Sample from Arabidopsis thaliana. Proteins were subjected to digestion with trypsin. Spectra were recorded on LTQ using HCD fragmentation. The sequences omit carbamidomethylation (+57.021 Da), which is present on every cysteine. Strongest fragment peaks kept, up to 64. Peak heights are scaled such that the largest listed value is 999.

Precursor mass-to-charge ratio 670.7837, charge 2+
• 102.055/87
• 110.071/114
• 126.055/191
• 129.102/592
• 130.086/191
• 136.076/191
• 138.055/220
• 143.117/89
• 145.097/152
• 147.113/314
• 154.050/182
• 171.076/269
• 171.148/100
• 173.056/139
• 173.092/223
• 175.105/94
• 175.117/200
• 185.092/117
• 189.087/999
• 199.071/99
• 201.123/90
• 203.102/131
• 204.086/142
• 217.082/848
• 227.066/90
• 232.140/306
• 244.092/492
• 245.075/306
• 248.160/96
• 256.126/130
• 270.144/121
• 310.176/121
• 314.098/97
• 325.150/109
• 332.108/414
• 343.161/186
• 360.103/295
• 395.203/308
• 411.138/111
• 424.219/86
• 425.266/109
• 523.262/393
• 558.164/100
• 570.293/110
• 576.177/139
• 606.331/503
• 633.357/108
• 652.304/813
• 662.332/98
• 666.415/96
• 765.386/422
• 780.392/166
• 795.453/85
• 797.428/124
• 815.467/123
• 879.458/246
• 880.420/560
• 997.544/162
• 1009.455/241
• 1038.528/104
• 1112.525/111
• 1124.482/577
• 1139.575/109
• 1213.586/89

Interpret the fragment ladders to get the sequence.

The precursor m/z of 670.7837 at charge 2+ translates to a neutral mass of 1339.553 Da.

Reading from the C-terminal end, the y series starts at water plus a proton (19.018):
y1 175.117: +156.099 = R
y2 232.140: +57.023 = G
y3 395.203: +163.063 = Y
y4 523.262: +128.059 = Q
y5 652.304: +129.042 = E
y6 765.386: +113.082 = L/I
y7 880.420: +115.034 = D
y8 1009.455: +129.035 = E
y9 1124.482: +115.027 = D
End of the y ladder to MH+: 216.08 = tentatively D + T, or E + S, order unknown

b series, read from the N-terminus, starting from a proton (1.007):
b2 217.082: +216.075 = tentatively D + T, or E + S, order unknown
b3 332.108: +115.026 = D
b5 576.177: +244.069 = tentatively D + E, or M(+15.99) + P, order unknown

Result: [216.075]DEDLEQYGR, incomplete where a mass is shown. I and L are not distinguished.

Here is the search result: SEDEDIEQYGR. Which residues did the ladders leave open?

SE accounts for the 216.075 gap (calc. 216.075).
Its calculated mass is 1339.553 Da, and the precursor gives 1339.553.

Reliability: very high, 99%
What each peak is:
175.117: y1 +R
232.140: y2 +G
395.203: y3 +Y
523.262: y4 +Q
652.304: y5 +E
765.386: y6 +I
880.420: y7 +D
1009.455: y8 +E
1124.482: y9 +D
217.082: b2 +SE
332.108: b3 +D
576.177: b5 +ED
199.071: b2-H2O
314.098: b3-H2O
558.164: b5-H2O
189.087: a2
227.066: int ED-H2O
245.075: int ED
360.103: int DED
102.055: imm(E)
136.076: imm(Y)
Probable second peptide in the scan: DGAVSLSANHLQK, 2+, precursor 670.35. Ions: y1 147.113, b2 173.056, b3 244.092, b4 343.161, y7 797.428, y9 997.544